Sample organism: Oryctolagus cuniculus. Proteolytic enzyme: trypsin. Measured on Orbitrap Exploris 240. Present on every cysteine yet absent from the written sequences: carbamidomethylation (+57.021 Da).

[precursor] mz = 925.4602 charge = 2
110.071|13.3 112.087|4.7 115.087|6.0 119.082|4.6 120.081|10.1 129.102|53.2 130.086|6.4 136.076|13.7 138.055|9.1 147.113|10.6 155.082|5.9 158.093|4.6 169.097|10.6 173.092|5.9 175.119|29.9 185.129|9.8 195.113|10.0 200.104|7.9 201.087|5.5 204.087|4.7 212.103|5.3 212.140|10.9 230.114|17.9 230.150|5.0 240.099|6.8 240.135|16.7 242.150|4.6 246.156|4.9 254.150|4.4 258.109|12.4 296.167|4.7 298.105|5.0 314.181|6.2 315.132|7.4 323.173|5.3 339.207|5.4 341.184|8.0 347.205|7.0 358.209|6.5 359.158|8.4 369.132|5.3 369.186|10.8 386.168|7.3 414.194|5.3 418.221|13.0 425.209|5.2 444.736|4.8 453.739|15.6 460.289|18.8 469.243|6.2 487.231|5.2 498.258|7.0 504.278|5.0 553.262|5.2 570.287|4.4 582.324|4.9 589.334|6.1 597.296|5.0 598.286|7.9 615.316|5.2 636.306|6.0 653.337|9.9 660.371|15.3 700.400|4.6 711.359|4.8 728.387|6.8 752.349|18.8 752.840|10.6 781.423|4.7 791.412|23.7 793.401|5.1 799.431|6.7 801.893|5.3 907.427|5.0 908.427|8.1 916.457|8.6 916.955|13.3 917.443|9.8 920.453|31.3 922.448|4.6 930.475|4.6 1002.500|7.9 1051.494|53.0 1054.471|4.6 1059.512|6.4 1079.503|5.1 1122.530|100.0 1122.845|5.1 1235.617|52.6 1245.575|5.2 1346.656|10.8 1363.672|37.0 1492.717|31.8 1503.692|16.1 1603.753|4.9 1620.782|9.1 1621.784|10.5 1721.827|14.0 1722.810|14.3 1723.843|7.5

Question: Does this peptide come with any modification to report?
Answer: No, nothing to report.

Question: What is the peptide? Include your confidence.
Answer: KTQEQLAMEMAELTAR
Est. probability: 99%
Runners-up: -

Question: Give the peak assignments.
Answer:
1122.530	y10+
1051.494	y9+
1235.617	y11+
1363.672	y12+
1492.717	y13+
920.453	y8+
175.119	y1+
791.412	y7+
460.289	y4+
230.114	TQ internal
660.371	y6+
1721.827	y15+
916.955	p-NH3++
258.109	QE internal
212.140	b2-H2O+
1346.656	y12-NH3+
1621.784	y14+ iso1
185.129	LA internal
1620.782	y14+
916.457	p-H2O++
359.158	TQE internal
341.184	b3-NH3+
598.286	b5-NH3+
386.168	QEQ internal
347.205	y3+
728.387	b6+
240.099	QE-H2O internal
799.431	b7+
358.209	b3+
1059.512	b9+
469.243	b4-H2O+
589.334	y5+
155.082	TA-H2O internal
173.092	TA internal
201.087	AE internal
801.893	y14-H2O++
212.103	TQ-H2O internal
553.262	y10-NH3++
615.316	b5+
230.150	b2+
597.296	b5-H2O+
1603.753	y14-NH3+
246.156	y2+
711.359	b6-NH3+
781.423	b7-H2O+
112.087	R-NH3 immonium
158.093	y1-NH3+
700.400	a6+
930.475	b8+
242.150	QL internal

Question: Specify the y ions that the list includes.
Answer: y1, y2, y3, y4, y5, y6, y7, y8, y9, y10, y11, y12, y13, y14 and y15.

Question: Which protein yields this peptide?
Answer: FERM domain-containing protein (MSN, G1SCP8), residues 412 to 427.

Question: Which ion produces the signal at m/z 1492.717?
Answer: The peak at m/z 1492.717 is the ion y13+, which here means the last 13 residues (EQLAMEMAELTAR), charge 1+.

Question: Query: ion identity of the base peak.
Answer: Identity of m/z 1122.530: y10+ - the last 10 residues (AMEMAELTAR), charge 1+.